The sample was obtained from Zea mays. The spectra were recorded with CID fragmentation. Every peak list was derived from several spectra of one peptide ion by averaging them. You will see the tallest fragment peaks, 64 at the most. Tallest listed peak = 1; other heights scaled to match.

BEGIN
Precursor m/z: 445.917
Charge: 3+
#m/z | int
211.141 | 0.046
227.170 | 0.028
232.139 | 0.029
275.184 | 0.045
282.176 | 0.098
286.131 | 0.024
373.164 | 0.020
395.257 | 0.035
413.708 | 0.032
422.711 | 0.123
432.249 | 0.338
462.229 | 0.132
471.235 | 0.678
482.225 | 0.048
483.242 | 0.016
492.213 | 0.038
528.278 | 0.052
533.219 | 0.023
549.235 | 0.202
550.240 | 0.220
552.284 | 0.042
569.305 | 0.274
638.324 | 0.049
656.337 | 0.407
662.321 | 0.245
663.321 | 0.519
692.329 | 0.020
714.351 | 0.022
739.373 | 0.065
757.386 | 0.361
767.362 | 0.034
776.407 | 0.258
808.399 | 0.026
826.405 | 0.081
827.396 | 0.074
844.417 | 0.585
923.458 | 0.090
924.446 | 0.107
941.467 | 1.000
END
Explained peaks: 232.139 -> y2 +GR; 432.249 -> y4 +SL; 569.305 -> y5 +H; 656.337 -> y6 +S; 757.386 -> y7 +T; 844.417 -> y8 +S; 422.711 -> y8++; 941.467 -> y9 +P; 471.235 -> y9++; 211.141 -> b2 +PL; 282.176 -> b3 +A; 395.257 -> b4 +L; 552.284 -> y5-NH3; 638.324 -> y6-H2O; 739.373 -> y7-H2O; 826.405 -> y8-H2O; 827.396 -> y8-NH3; 413.708 -> y8-H2O++; 923.458 -> y9-H2O; 924.446 -> y9-NH3; 462.229 -> y9-H2O++; 286.131 -> int PST; 373.164 -> int PSTS
Suggested sequence: PLALPSTSHSLGR
Probability correct: 0.99
Modified residues: none | Stretches of unproven order: P1-L2, S10-L11, G12-R13